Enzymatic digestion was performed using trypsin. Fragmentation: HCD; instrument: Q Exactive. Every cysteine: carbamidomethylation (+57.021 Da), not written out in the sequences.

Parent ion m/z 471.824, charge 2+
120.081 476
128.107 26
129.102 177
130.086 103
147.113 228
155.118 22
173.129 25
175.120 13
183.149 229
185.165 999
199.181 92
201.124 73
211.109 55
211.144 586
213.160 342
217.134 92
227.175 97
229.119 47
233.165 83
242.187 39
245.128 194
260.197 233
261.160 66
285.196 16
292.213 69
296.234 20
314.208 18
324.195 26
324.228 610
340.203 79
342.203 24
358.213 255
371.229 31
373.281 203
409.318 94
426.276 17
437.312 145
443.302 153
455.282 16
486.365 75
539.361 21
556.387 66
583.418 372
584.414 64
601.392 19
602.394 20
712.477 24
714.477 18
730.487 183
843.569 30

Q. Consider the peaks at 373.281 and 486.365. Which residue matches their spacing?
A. For a gap of 113.084, the match is leucine or isoleucine (L/I), with residue mass 113.084.

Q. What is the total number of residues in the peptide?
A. 8 residues long.

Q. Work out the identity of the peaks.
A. 147.11 (y1 +K), 260.20 (y2 +L), 373.28 (y3 +L), 486.37 (y4 +L), 583.42 (y5 +P), 292.21 (y5++), 730.49 (y6 +F), 843.57 (y7 +L), 213.16 (b2 +VL), 129.10 (y1-H2O), 130.09 (y1-NH3), 242.19 (y2-H2O), 185.17 (a2), 183.15 (internal PL-CO), 199.18 (internal LL-CO), 211.14 (internal PL), 217.13 (internal FP-CO), 227.18 (internal LL), 233.17 (internal LF-CO), 245.13 (internal FP), 261.16 (internal LF), 324.23 (internal PLL), 358.21 (internal LFP), 437.31 (internal PLLL), 120.08 (Imm-F)

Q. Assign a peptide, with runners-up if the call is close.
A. VLFPLLLK
Conf.: 99%
Competing matches: none

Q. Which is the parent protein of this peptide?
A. Tryptophanase (tnaA, Q73R41), residues 106 to 113.

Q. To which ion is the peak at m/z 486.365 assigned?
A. That's y4 at m/z 486.365, in other words the last 4 residues (LLLK), charge 1+.

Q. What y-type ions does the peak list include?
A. y1, y2, y3, y4, y5, y6 and y7.

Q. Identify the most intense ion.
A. The ion at m/z 185.165 is a2, corresponding to the first 2 residues (VL), charge 1+, minus CO.